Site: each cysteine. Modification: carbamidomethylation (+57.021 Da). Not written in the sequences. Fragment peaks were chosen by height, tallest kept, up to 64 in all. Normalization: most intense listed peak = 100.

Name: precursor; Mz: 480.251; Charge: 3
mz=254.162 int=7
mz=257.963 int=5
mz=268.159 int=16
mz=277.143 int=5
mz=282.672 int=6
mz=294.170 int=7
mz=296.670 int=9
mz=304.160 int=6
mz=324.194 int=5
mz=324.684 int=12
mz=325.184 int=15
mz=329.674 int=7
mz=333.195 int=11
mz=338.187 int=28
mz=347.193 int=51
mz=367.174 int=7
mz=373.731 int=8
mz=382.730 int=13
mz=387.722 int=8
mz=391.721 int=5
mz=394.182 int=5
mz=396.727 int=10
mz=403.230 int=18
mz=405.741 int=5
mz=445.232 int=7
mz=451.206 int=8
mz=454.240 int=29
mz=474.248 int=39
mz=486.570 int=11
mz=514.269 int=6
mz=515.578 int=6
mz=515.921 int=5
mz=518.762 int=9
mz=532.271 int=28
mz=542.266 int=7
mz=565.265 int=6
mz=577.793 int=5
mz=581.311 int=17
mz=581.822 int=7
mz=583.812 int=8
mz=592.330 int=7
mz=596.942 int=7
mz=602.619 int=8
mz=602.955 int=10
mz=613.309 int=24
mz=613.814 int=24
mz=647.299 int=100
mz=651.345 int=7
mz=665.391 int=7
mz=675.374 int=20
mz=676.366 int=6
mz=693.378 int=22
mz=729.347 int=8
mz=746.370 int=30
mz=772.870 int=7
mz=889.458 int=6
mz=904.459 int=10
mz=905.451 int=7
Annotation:
304.160	y2 +ER
403.230	y3 +V
532.271	y4 +E
647.299	y5 +D
746.370	y6 +V
651.345	y11++
294.170	b2 +HR
268.159	b4++ +IQ
592.330	b5 +G
296.670	b5++
693.378	b6 +T
347.193	b6++
396.727	b7++ +V
454.240	b8++ +D
518.762	b9++ +E
729.347	y6-NH3
277.143	b2-NH3
675.374	b6-H2O
338.187	b6-H2O++
387.722	b7-H2O++
889.458	b8-H2O
445.232	b8-H2O++
474.248	parent-H2O+++
Proposed peptide: HRIQGTVDEVER
Estimated confidence: almost certain
Other possibilities: none in contention
Modified residues: none; Molecular formula: C59H99N21O21; Calculated monoisotopic mass: 1437.7324 Da; Share of listed intensity explained: 61%; Bond coverage: 9 of 11; From protein: Uncharacterized protein (MXAN_2526, Q1D9C8); Location: 7-18; Order taken from the database: I3-Q4, E11-R12

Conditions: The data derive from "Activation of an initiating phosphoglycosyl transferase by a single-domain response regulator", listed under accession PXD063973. Organism: Myxococcus xanthus DK 1622. Sample details: strain: DK1622 background; material: cells. The proteins underwent trypsin digestion. The instrument in this experiment was Orbitrap Exploris 480; ions were fragmented by HCD.